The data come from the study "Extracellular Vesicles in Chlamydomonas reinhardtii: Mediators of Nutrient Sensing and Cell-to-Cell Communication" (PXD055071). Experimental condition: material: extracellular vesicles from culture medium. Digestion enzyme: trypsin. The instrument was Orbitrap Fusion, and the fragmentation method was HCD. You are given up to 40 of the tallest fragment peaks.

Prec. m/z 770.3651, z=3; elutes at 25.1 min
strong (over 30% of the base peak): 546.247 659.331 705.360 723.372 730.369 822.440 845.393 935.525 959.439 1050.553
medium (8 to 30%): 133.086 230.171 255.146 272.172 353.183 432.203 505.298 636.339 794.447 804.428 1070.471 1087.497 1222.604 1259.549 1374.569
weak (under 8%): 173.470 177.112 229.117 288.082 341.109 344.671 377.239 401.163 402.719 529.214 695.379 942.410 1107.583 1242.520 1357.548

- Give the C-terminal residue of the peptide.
  That is arginine (R).

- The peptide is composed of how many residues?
  18 residues long.

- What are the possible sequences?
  {"(tmt)-FQMSVIN(deam)GDQNDAINC(cam)PR": 0.99}

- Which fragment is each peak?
  int(IN(deam))	229.12
whole tag	230.17
y2-17	255.15
y2	272.17
int(N(deam)GD)	288.08
b1	377.24
y3	432.20
b2	505.30
y4	546.25
b3	636.34
y5	659.33
a4	695.38
b4-18	705.36
b4	723.37
y6	730.37
a5	794.45
b5-18	804.43
b5	822.44
y7	845.39
b6	935.53
y8-17	942.41
y8	959.44
b7	1050.55
y9-17	1070.47
y9	1087.50
b8	1107.58
b9	1222.60
y11-17	1242.52
y11	1259.55
y12-17	1357.55
y12	1374.57

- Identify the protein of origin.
  Pherophorin domain-containing protein (CHLRE_06g258800v5, A0A2K3DMI5), residues 856 to 873 (other genes whose proteins hold it: 1).